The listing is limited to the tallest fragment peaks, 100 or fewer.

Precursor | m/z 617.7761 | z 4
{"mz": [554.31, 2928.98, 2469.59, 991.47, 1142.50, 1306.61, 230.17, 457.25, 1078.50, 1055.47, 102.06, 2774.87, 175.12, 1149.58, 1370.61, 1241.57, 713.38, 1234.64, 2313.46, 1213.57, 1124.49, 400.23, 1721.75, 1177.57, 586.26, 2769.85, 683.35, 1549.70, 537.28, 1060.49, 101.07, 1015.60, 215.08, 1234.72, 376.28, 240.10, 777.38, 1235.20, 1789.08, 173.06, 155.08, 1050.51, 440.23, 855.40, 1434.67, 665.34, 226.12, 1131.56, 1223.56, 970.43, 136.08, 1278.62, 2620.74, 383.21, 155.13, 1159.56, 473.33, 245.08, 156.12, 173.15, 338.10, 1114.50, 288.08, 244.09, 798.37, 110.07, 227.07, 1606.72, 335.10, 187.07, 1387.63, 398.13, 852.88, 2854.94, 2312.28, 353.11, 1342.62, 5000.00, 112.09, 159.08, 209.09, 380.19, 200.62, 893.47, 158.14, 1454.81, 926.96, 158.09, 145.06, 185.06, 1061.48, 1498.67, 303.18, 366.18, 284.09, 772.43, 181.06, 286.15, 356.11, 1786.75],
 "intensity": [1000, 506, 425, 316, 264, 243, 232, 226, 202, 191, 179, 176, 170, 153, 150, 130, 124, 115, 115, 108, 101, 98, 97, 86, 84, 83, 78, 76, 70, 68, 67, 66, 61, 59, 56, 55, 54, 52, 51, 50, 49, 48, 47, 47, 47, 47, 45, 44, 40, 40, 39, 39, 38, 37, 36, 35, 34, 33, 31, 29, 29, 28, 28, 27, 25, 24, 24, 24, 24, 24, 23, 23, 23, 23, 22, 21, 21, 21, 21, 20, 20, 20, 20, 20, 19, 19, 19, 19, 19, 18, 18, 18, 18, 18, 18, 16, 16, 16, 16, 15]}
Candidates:
* (+229.16)-M(+15.99)REDYDSVEQDGDEPGPQR - high, 99%
Precursor error: -0.3 ppm; Explained intensity: 60%; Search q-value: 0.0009; Source protein: RNA-binding protein 8A (RBM8A, Q9Y5S9); Taxon: Homo sapiens; Precursor neutral mass: 2467.075 Da; Order not shown by the fragments: M1-D4, Y5-D6
Ions assigned: 101.07 = imm Q | 102.06 = imm E | 112.09 = imm R-NH3 | 136.08 = imm Y | 158.09 = y1-NH3 | 175.12 = y1 | 200.62 = y3^2 | 230.17 = whole tag | 286.15 = y2-NH3 | 288.08 = int. DGD | 303.18 = y2 | 380.19 = int. PGPQ | 383.21 = y3-NH3 | 400.23 = y3 | 440.23 = y4-NH3 | 457.25 = y4 | 537.28 = y5-NH3 | 554.31 = y5 | 665.34 = y6-H2O | 683.35 = y6 | 713.38 = b4-CH4SO | 777.38 = b4 | 798.37 = y7 | 855.40 = y8 | 970.43 = y9 | 991.47 = b6-CH4SO | 1055.47 = b6 | 1078.50 = b7-CH4SO | 1114.50 = a7 | 1124.49 = b7-H2O | 1142.50 = b7 | 1177.57 = b8-CH4SO | 1213.57 = a8 | 1223.56 = b8-H2O | 1241.57 = b8 | 1306.61 = b9-CH4SO | 1342.62 = a9 | 1370.61 = b9 | 1434.67 = b10-CH4SO | 1498.67 = b10 | 1549.70 = b11-CH4SO | 1606.72 = b12-CH4SO | 1721.75 = b13-CH4SO

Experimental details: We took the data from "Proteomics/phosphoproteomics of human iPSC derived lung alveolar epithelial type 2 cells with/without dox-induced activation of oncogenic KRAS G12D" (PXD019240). The sample was sourced from Homo sapiens. Sample details: strain: iPSC line with NKX2-1 GFP and SFTPC tdTomato reporters; material: iPSC-derived alveolar epithelial type 2 cells; genotype: doxycycline-inducible KRAS G12D in AAVS1; extract: whole proteome; tmt mix: doxycycline vs vehicle. Proteolysis was carried out with trypsin. The mass spectrometer was Q Exactive HF-X. Charge deconvolution was applied to those fragments whose charge was readable.